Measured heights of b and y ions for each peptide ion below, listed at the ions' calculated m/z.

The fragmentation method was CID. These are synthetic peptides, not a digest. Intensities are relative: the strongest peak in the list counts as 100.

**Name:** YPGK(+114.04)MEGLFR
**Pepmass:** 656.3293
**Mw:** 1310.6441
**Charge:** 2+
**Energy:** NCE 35
261.123, 4 (b2)
318.145, 2 (b3)
322.187, 53 (y2)
410.687, 1 (b6^2+)
435.271, 3 (y3)
439.197, 58 (b7^2+)
492.293, 22 (y4)
495.739, 3 (b8^2+)
497.761, 5 (y7^2+)
526.271, 28 (y8^2+)
560.283, 18 (b4)
569.273, 2 (b9^2+)
574.798, 100 (y9^2+)
621.336, 18 (y5)
691.323, 5 (b5)
752.376, 45 (y6)
820.366, 9 (b6)
877.387, 3 (b7)
990.471, 4 (b8)
994.514, 5 (y7)
1051.535, 22 (y8)
1137.540, 4 (b9)
1148.588, 3 (y9)

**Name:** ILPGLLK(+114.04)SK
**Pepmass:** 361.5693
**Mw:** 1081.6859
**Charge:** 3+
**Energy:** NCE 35
227.175, 15 (b2)
234.145, 2 (y2)
295.187, 1 (y4^2+)
428.766, 100 (y7^2+)
476.283, 3 (y3)
485.308, 2 (y8^2+)
494.334, 3 (b5)

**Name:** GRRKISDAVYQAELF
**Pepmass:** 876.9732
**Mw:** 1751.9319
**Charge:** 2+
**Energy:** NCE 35
370.231, 4 (b3)
407.238, 5 (b7^2+)
408.213, 2 (y3)
479.250, 1 (y4)
492.291, 5 (b9^2+)
498.326, 2 (b4)
573.823, 6 (b10^2+)
607.309, 3 (y5)
611.410, 3 (b5)
637.852, 12 (b11^2+)
673.370, 13 (b12^2+)
692.361, 3 (y12^2+)
698.442, 3 (b6)
737.892, 100 (b13^2+)
770.372, 5 (y6)
794.434, 29 (b14^2+)
813.469, 97 (b7)
848.462, 2 (y14^2+)
869.440, 5 (y7)
940.477, 7 (y8)
983.574, 6 (b9)
1146.638, 4 (b10)
1383.715, 3 (y12)
1539.817, 2 (y13)

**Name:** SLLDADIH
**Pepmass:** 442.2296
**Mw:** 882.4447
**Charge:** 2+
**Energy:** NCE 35
156.077, 1 (y1)
201.123, 40 (b2)
269.161, 10 (y2)
314.207, 17 (b3)
342.172, 14 (y6^2+)
384.188, 7 (y3)
398.714, 4 (y7^2+)
429.234, 6 (b4)
455.225, 7 (y4)
500.271, 2 (b5)
570.252, 33 (y5)
615.298, 3 (b6)
683.336, 100 (y6)

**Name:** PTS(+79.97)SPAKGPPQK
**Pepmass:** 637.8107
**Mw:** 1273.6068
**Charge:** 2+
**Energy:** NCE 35
455.261, 1 (y9^2+)
469.277, 3 (y4)
526.298, 8 (y5)
538.760, 3 (y10^2+)
589.284, 100 (y11^2+)
654.393, 1 (y6)
749.323, 3 (b7)
822.483, 5 (y8)
909.515, 2 (y9)

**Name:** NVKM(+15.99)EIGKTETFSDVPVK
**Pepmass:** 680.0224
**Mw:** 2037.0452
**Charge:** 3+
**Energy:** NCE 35
221.655, 2 (y4^2+)
245.128, 4 (b4^2+)
246.181, 2 (y2)
279.168, 1 (y5^2+)
309.649, 1 (b5^2+)
322.684, 10 (y6^2+)
342.214, 6 (b3)
343.234, 57 (y3)
366.191, 2 (b6^2+)
394.702, 3 (b7^2+)
396.219, 5 (y7^2+)
442.302, 59 (y4)
446.742, 5 (y8^2+)
458.750, 24 (b8^2+)
489.249, 4 (b4)
509.273, 29 (b9^2+)
511.264, 10 (y9^2+)
557.329, 30 (y5)
561.787, 10 (y10^2+)
573.795, 82 (b10^2+)
618.292, 25 (b5)
624.319, 52 (b11^2+)
625.835, 17 (y11^2+)
644.361, 98 (y6)
654.346, 22 (y12^2+)
697.853, 25 (b12^2+)
710.888, 5 (y13^2+)
731.376, 8 (b6)
741.369, 19 (b13^2+)
775.409, 8 (y14^2+)
788.397, 9 (b7)
791.430, 68 (y7)
798.882, 57 (b14^2+)
848.417, 78 (b15^2+)
892.477, 100 (y8)
896.943, 38 (b16^2+)
912.974, 16 (y16^2+)
916.492, 32 (b8)
946.477, 40 (b17^2+)
962.508, 6 (y17^2+)
1017.540, 13 (b9)
1021.520, 25 (y9)
1122.568, 27 (y10)
1146.582, 4 (b10)

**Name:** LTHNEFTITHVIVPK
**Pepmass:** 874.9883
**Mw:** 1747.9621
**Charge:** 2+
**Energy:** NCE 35
244.166, 2 (y2)
343.234, 16 (y3)
352.198, 5 (b3)
453.792, 1 (y8^2+)
456.318, 7 (y4)
466.241, 6 (b4)
478.745, 2 (b8^2+)
504.316, 2 (y9^2+)
529.269, 4 (b9^2+)
555.386, 7 (y5)
577.850, 5 (y10^2+)
595.283, 12 (b5)
597.799, 11 (b10^2+)
642.372, 2 (y11^2+)
647.333, 31 (b11^2+)
692.445, 14 (y6)
699.393, 11 (y12^2+)
703.875, 38 (b12^2+)
742.352, 17 (b6)
753.409, 37 (b13^2+)
767.922, 89 (y13^2+)
793.493, 29 (y7)
801.936, 15 (b14^2+)
818.446, 21 (y14^2+)
843.400, 28 (b7)
906.577, 13 (y8)
956.484, 13 (b8)
1007.625, 23 (y9)
1057.531, 9 (b9)
1154.693, 34 (y10)
1194.590, 10 (b10)
1283.736, 13 (y11)
1293.659, 16 (b11)
1397.779, 16 (y12)
1406.743, 33 (b12)
1505.811, 100 (b13)
1534.838, 1 (y13)
1602.864, 2 (b14)

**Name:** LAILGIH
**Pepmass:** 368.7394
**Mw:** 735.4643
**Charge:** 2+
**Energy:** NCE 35
156.077, 3 (y1)
185.128, 39 (b2)
269.161, 3 (y2)
276.679, 18 (y5^2+)
298.213, 26 (b3)
312.197, 10 (y6^2+)
326.182, 45 (y3)
411.297, 13 (b4)
439.266, 30 (y4)
552.350, 100 (y5)
623.388, 12 (y6)